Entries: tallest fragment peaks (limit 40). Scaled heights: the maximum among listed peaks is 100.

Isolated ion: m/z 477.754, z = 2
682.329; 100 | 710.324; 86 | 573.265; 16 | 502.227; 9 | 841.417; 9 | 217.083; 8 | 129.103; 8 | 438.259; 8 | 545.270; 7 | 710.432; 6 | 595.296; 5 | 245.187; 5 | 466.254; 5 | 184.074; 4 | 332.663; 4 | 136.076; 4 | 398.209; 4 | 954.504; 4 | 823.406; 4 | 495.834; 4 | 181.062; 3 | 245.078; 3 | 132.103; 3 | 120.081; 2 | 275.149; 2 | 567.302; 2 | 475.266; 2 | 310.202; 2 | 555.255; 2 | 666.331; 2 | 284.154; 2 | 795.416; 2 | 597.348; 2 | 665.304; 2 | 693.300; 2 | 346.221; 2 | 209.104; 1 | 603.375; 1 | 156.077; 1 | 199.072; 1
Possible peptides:
* DETRAHLL - 99%
PTMs: none | Formula: C40H67N13O14 | Calculated mass: 953.4930 Da | Explained intensity: 77% | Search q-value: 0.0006 | Stretches of unproven order: D1-E2, T3-R4
Explained peaks: 132.103 is y1 | 209.104 is int(AH) | 217.083 is a2 | 245.078 is b2 | 245.187 is y2 | 466.254 is int(TRAH) | 502.227 is b4 | 545.270 is a5 | 555.255 is b5-H2O | 573.265 is b5 | 682.329 is a6 | 693.300 is b6-NH3 | 710.324 is b6 | 710.432 is y6 | 795.416 is a7 | 823.406 is b7 | 954.504 is precursor

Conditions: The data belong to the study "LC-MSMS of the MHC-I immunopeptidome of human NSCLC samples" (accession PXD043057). Biological source: Homo sapiens. Experimental condition: material: lung tumor tissue; clinical group: non-small cell lung carcinoma; extract: MHC class I immunoprecipitation (W6/32), eluted peptides. Keep in mind that nobody digested this sample with a protease before measuring it. Measured on orbitrap.